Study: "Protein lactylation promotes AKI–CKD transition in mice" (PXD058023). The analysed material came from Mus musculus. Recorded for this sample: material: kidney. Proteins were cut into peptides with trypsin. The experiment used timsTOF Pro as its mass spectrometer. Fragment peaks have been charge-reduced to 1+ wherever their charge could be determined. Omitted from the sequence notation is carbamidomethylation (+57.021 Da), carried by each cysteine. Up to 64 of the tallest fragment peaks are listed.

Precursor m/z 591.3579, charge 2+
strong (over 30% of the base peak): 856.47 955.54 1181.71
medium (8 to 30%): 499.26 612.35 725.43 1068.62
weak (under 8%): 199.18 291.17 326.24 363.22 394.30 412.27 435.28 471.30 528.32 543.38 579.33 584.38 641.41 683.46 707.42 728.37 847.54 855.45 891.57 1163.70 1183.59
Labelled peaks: 291.17 [y3], 499.26 [y5], 612.35 [y6], 725.43 [y7], 363.22 [y7^2], 856.47 [y8], 955.54 [y9], 1068.62 [y10], 326.24 [b3], 683.46 [b6], 707.42 [y7-H2O], 199.18 [a2], 1181.71 [prec]
Interpretation: LLVMLLAHGSK
Conf.: 99%
Intensity explained: 91%
Bond coverage: 7 of 10
Organism: Mus musculus